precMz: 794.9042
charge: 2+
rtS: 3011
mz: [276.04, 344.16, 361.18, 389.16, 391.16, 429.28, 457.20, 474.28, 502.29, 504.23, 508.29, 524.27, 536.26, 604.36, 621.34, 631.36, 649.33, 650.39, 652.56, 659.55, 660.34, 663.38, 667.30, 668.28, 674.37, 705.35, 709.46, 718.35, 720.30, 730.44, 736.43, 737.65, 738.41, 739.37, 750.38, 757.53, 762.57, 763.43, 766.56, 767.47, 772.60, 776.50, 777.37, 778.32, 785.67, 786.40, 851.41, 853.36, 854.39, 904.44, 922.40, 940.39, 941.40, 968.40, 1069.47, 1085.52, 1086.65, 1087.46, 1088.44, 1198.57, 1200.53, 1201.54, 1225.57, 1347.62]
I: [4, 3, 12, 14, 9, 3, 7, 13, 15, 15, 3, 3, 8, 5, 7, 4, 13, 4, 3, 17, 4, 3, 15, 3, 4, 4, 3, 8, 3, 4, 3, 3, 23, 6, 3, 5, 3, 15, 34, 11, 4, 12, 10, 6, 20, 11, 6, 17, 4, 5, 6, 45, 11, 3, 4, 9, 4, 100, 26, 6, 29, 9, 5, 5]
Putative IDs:
- LGAFIFSDAYLTDR (99%)
Mods: none
Calculated mass: 1587.7933 Da
Mass error: +0.3 ppm
Explained intensity: 69%
Observed mass: 1587.794 Da
Cleavage: one end was not made by the enzyme
Order not fixed by the main ion series: L1-A3, T12-R14
Labelled peaks: 1087.46 y9 | 940.39 y8 | 1200.53 y10 | 1088.44 y9 iso1 | 738.41 y6 | 785.67 precursor-18^2 | 853.36 y7 | 502.29 b5 | 667.30 y5 | 504.23 y4 | 389.16 b4 | 649.33 b6 | 474.28 a5 | 361.18 a4 | 941.40 y8 iso1 | 1201.54 y10 iso1 | 391.16 y3 | 1085.52 b10 | 718.35 b7-18 | 621.34 a6 | 1198.57 b11 | 739.37 y6 iso1 | 851.41 b8 | 1347.62 y11 | 904.44 b9-18 | 674.37 y11^2 | 854.39 y7 iso1 | 1069.47 y9-18 | 1086.65 b10 iso1 | 631.36 b6-18 | 650.39 b6 iso1 | 736.43 b7 | 668.28 y5 iso1 | 720.30 y6-18

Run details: Experimental condition: run type: standard; material: synthetic tryptic peptide pool. Spectra were recorded on Orbitrap Fusion ETD using CID fragmentation. The fragment scans are low resolution (about ±0.5 m/z). No biological sample was used; the peptides were synthesised.